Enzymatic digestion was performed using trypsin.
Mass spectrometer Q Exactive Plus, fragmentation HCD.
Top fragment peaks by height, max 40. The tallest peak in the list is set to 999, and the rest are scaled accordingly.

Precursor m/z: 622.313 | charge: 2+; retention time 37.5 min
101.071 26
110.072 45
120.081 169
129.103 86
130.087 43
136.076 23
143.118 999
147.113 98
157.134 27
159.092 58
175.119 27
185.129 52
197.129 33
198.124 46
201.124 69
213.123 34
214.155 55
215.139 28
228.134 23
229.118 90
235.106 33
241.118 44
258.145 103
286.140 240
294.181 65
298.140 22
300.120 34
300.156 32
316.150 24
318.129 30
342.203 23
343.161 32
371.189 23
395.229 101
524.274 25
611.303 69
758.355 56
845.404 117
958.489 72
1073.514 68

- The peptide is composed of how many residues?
  Length: 10 residues.

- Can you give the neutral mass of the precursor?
  1242.611 Da, the result of (m/z minus 1.00728) times 2.

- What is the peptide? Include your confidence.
  - (cam)-LDLSFSETFK, high, 85%

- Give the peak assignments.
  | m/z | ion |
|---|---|
| 147.11 | y1 |
| 294.18 | y2 |
| 395.23 | y3 |
| 524.27 | y4 |
| 611.30 | y5 |
| 845.40 | y7 |
| 958.49 | y8 |
| 1073.51 | y9 |
| 286.14 | b2 |
| 129.10 | y1-H2O |
| 130.09 | y1-NH3 |
| 143.12 | a1 |
| 258.15 | a2 |
| 201.12 | int(LS) |
| 229.12 | int(DL) |
| 235.11 | int(SF) |
| 298.14 | int(DLS-H2O) |
| 300.12 | int(SET-H2O) |
| 316.15 | int(DLS) |
| 318.13 | int(SET) |
| 120.08 | immonium F |

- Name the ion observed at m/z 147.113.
  Identity of m/z 147.113: y1 - the last residue (K), charge 1+.

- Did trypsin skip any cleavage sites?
  Missed sites: 0.

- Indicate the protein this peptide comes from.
  Glucose-6-phosphate 1-dehydrogenase (zwf, A0A177MVZ5, Methylomonas methanica), residues 403 to 412; it is shared, with other genes numbering 1.